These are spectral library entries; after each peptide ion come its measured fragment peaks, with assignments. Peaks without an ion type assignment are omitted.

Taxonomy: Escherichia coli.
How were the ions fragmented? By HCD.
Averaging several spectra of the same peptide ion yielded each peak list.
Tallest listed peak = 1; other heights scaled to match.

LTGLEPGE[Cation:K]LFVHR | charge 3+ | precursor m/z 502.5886
102.055 0.11 [immonium E]
110.071 0.48 [immonium H]
112.087 0.09 [immonium R-NH3]
120.081 0.95 [immonium F]
158.092 0.11 [y1-NH3]
175.119 1.00 [y1]
187.144 0.22 [a2]
197.129 0.08 [b2-H2O]
215.140 0.13 [b2]
295.151 0.18 [y2-NH3]
312.178 0.29 [y2]
410.689 0.11 [y6-H2O²⁺]
411.246 0.25 [y3]
487.731 0.25 [y8-H2O²⁺]
496.735 0.56 [y8²⁺]
558.317 0.36 [y4]
637.303 0.11 [y11-H2O²⁺]
646.308 0.25 [y11²⁺]
671.400 0.18 [y5]
687.832 0.12 [y12-H2O²⁺]
696.833 0.09 [y12²⁺]
697.332 0.10 [y12²⁺+i]
Confidence: firm

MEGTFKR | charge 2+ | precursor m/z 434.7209
104.053 0.57 [immonium M]
112.088 0.04 [immonium R-NH3]
120.081 0.12 [immonium F]
158.093 0.10 [y1-NH3]
175.120 0.76 [y1]
233.096 0.48 [a2]
261.091 0.19 [b2]
276.171 0.09 [y4²⁺]
286.188 0.04 [y2-NH3]
295.675 0.05 [y5-H2O²⁺]
303.215 0.07 [y2]
304.680 0.09 [y5²⁺]
360.196 0.20 [y6-H2O²⁺]
369.202 0.07 [y6²⁺]
377.223 0.05 [int TFK]
450.284 0.11 [y3]
551.332 0.08 [y4]
590.343 0.06 [y5-H2O]
591.328 0.06 [y5-NH3]
608.353 1.00 [y5]
719.385 0.10 [y6-H2O]
737.396 0.62 [y6]
Confidence: firm

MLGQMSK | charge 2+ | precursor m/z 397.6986
101.071 0.12 [immonium Q]
104.053 0.98 [immonium M]
129.102 0.46 [y1-H2O]
130.086 0.16 [y1-NH3]
143.118 0.09 [int LG-CO]
147.113 0.25 [y1]
158.092 0.06 [int GQ-CO]
171.113 0.05 [int LG]
186.087 0.30 [int GQ]
216.134 0.08 [y2-H2O]
217.137 1.00 [a2]
219.080 0.04 [int MS]
234.145 0.30 [y2]
245.131 0.09 [b2]
299.171 0.14 [int LGQ]
317.127 0.06 [int GQM]
347.176 0.03 [y3-H2O]
365.185 0.27 [y3]
404.159 0.04 [int GQMS]
476.218 0.04 [y4-NH3]
493.244 0.03 [y4]
532.256 0.03 [y5-H2O]
533.239 0.03 [y5-NH3]
550.265 0.60 [y5]
663.348 0.31 [y6]
Confidence: firm

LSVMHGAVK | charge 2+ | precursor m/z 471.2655
110.071 1.00 [immonium H]
129.102 0.78 [y1-H2O]
130.087 0.63 [y1-NH3]
147.113 0.95 [y1]
173.129 0.64 [a2]
183.113 0.16 [b2-H2O]
201.123 0.45 [b2]
246.181 0.18 [y2]
266.125 0.40 [int HGA]
282.181 0.19 [b3-H2O]
326.129 0.20 [int MHG]
365.192 0.41 [int HGAV]
374.240 0.76 [y4]
397.165 0.39 [int MHGA]
455.212 0.17 [int SVMH]
511.299 0.79 [y5]
642.339 0.68 [y6]
741.406 0.24 [y7]
828.440 0.47 [y8]
Confidence: firm

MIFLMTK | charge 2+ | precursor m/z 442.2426
120.081 0.25 [immonium F]
129.102 0.18 [y1-H2O]
130.086 0.09 [y1-NH3]
147.113 0.16 [y1]
217.137 1.00 [a2]
230.150 0.08 [y2-H2O]
245.132 0.12 [b2]
248.160 0.27 [y2]
379.200 0.20 [y3]
392.199 0.04 [b3]
492.285 0.09 [y4]
639.353 0.22 [y5]
Confidence: firm